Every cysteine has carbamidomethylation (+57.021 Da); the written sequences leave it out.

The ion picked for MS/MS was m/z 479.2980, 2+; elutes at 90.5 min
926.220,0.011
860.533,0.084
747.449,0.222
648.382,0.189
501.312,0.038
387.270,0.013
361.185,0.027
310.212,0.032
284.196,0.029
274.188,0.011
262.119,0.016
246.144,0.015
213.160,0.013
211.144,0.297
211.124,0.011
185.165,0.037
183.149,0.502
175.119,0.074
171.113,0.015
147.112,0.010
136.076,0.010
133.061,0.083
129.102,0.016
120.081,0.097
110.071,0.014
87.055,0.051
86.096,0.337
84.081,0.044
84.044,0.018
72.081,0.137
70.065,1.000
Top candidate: PLVFNIVR (prob. 99%)
Mods: none
Theoretical neutral mass: 956.5807 Da
Precursor mass error: +0.7 ppm
Matched intensity: 92%
Cleavages seen: 7 of 7
Observed mass: 956.581 Da
Peaks accounted for: imm. P at 70.07 | imm. V at 72.08 | imm. L/I at 86.10 | imm. N at 87.06 | imm. F at 120.08 | y1 at 175.12 | a2 at 183.15 | internal LV-CO at 185.17 | b2 at 211.14 | internal LV at 213.16 | internal FN at 262.12 | y2 at 274.19 | b3 at 310.21 | internal VFN at 361.19 | y3 at 387.27 | y4 at 501.31 | y5 at 648.38 | y6 at 747.45 | y7 at 860.53

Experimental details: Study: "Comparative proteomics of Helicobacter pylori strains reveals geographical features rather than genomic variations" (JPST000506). Sample conditions: organism: Helicobacter pylori. The sample was digested using trypsin.